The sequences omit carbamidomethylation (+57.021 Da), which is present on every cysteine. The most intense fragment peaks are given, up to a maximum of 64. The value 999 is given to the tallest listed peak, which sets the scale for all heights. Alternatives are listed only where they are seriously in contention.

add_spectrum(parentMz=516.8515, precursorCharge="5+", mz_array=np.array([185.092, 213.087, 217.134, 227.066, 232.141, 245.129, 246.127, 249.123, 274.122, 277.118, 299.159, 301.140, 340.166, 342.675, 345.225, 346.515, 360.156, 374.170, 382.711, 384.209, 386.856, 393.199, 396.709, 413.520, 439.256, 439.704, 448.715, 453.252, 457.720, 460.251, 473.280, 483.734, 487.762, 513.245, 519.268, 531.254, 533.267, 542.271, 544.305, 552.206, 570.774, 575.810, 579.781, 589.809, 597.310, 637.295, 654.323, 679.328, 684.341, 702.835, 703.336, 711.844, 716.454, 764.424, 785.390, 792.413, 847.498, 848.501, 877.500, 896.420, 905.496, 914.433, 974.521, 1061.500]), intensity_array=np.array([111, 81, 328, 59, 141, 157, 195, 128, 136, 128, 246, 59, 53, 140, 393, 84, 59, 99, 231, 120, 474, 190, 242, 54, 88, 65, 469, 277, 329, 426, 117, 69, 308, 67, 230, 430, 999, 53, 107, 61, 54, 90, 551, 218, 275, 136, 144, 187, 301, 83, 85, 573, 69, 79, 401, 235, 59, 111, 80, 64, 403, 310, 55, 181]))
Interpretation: VGNDRHLICIEDPFETSHDLGR (high)
Mods: only the fixed ones | Molecular formula: C109H170N34O37S | Precursor error: +0.9 ppm | Explained intensity: 82% | Residues whose order the peaks leave open: V1-R5, G21-R22
Ion assignments:
533.267  b9^2+
711.844  b12^2+
579.781  y10^2+
386.856  y10^3+
448.715  y8-H2O^2+
531.254  y9^2+
460.251  y4
905.496  b8
785.390  y7
345.225  y3
457.720  y8^2+
217.134  internal PF-CO
914.433  y8
684.341  y6
453.252  b8^2+
597.310  y5
299.159  y5^2+
396.709  b7^2+
792.413  b7
589.809  b10^2+
246.127  internal IC-CO
393.199  y7^2+
679.328  b6
1061.500  y9
245.129  internal PF
232.141  y2
342.675  y6^2+
637.295  y11^2+
274.122  internal IC
277.118  internal FE
249.123  internal FE-CO
185.092  internal DP-CO
374.170  internal PFE
703.336  b12-NH3^2+
702.835  b12-H2O^2+
213.087  internal DP
877.500  a8
513.245  precursor-H2O^5+
896.420  y8-H2O
360.156  internal DPF
570.774  y10-H2O^2+
542.271  b5
340.166  b6^2+

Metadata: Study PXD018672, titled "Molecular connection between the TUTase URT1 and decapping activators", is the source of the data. Taxon: Arabidopsis thaliana. Digest: trypsin.